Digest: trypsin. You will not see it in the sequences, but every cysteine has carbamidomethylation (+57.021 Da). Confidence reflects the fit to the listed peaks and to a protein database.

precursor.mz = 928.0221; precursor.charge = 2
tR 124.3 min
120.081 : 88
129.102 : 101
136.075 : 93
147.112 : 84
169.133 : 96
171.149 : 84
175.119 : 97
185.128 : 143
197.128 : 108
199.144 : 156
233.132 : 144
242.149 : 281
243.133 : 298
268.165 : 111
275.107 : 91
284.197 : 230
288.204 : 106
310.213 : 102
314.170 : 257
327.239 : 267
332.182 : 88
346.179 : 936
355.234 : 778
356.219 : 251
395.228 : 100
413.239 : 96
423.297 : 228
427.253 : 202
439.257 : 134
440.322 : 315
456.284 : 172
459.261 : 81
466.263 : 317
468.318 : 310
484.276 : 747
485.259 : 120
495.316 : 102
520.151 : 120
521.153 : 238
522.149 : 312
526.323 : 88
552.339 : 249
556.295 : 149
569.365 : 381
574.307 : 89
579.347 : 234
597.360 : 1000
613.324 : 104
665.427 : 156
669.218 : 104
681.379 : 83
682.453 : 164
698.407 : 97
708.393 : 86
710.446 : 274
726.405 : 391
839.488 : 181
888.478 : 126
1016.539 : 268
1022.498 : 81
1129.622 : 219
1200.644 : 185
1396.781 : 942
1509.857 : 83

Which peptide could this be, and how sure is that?
VVM(ox)LPVAIQAEATVELR, probability 99%

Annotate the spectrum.
1396.781 -> y13; 346.179 -> b3; 1016.539 -> y9; 284.197 -> internal-VAI; 1129.622 -> y10; 1200.644 -> y11; 199.144 -> b2; 888.478 -> y8; 268.165 -> internal-PVA; 288.204 -> y2; 310.213 -> internal-LPV; 175.119 -> y1; 171.149 -> a2; 1509.857 -> y14; 459.261 -> b4